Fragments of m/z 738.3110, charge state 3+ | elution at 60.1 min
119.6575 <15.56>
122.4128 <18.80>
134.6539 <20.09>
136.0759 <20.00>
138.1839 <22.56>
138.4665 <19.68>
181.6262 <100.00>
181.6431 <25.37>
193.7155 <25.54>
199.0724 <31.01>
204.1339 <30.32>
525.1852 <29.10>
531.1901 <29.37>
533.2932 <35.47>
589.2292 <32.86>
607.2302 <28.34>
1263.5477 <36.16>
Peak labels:
m/z 204.1339: y2
m/z 533.2932: y5
m/z 1263.5477: y11
m/z 607.2302: b5
m/z 589.2292: b5-H2O
Possible peptides:
1) QDFSESQQEENDGWETVGK 0.60
Precursor neutral mass: 2211.911 Da

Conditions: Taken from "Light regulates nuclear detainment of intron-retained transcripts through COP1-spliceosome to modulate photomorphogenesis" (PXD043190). The origin of the sample is Arabidopsis thaliana. Sample details: genotype: DCS3 overexpression (HA tag); treatment: immunoprecipitation bait DCS3 (HA tag). The proteins were cleaved with trypsin. The peptide ions were fragmented by HCD; the mass spectrometer was Orbitrap Fusion.